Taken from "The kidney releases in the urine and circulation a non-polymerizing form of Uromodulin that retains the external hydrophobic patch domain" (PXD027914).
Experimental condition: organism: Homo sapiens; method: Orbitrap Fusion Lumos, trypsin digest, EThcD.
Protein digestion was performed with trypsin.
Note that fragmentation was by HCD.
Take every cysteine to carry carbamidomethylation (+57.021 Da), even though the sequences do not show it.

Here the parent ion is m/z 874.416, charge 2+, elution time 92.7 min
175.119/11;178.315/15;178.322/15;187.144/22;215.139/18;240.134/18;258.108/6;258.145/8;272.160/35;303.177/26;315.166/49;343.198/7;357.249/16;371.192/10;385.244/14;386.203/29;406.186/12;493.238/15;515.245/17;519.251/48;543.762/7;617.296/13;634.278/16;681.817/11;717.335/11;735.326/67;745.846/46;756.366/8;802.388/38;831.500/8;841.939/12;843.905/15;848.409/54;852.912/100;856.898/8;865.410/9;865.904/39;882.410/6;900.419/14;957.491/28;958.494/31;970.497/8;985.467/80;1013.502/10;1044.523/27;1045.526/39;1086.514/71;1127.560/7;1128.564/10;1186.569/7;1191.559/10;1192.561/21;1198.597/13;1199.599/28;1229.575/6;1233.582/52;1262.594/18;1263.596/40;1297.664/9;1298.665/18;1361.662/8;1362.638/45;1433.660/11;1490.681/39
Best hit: [Carbamyl]-TIGAEFTHITDSEQR 45%; else [Carbamyl]-TIGAEFTHLTDSEQR 45%; else something unlisted 10%
I/L variants: identical fragment masses.
Measured neutral mass: 1746.817 Da
Peaks accounted for under the best match: 175.119 [y1]; 187.144 [internal IT-CO]; 215.139 [internal IT]; 240.134 [b2-H2O]; 258.108 [internal EQ]; 258.145 [b2]; 303.177 [y2]; 315.166 [b3]; 371.192 [internal IGAE]; 386.203 [b4]; 493.238 [y8^2]; 515.245 [b5]; 519.251 [y4]; 543.762 [y9^2]; 617.296 [y10^2]; 634.278 [y5]; 681.817 [y11^2]; 717.335 [y12^2]; 735.326 [y6]; 745.846 [y13^2]; 802.388 [y14^2]; 848.409 [y7]; 865.410 [p-H2O^2]; 865.904 [p-NH3^2]; 882.410 [b8-H2O]; 900.419 [b8]; 985.467 [y8]; 1013.502 [b9]; 1086.514 [y9]; 1229.575 [b11]; 1233.582 [y10]; 1362.638 [y11]; 1433.660 [y12]; 1490.681 [y13]